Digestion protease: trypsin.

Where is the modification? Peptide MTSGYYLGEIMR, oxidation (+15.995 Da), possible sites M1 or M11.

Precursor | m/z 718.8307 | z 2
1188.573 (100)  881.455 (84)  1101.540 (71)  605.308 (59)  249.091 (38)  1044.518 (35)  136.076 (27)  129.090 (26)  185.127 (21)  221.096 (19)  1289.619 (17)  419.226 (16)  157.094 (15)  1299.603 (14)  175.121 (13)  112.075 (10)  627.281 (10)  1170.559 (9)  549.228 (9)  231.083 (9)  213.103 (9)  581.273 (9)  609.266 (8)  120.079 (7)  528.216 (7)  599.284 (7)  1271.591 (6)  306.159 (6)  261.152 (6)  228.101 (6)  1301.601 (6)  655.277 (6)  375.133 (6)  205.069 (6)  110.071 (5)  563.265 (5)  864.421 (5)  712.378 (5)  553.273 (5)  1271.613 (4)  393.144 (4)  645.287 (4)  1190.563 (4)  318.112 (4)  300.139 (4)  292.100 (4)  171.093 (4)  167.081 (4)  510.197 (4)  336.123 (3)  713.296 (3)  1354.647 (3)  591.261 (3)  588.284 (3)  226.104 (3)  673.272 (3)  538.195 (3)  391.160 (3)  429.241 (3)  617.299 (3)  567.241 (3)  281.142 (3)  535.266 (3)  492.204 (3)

The site is M1, that is, M(+15.99)TSGYYLGEIMR. Ion evidence (y7 at 881.455, y9 at 1101.540 and y10 at 1188.573) fits M1, not M11.

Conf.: firm
Peaks accounted for:
imm(Y) 136.08
y1 175.12
a2 221.10
b2-H2O 231.08
b2 249.09
y2 306.16
b3-H2O 318.11
b3 336.12
b4-H2O 375.13
b4 393.14
b5-H2O 538.20
y5-NH3 588.28
y5 605.31
b6-CH4SO 655.28
y7-NH3 864.42
y7 881.46
y8 1044.52
y9 1101.54
y10-H2O 1170.56
y10 1188.57
y11-H2O 1271.61
y11 1289.62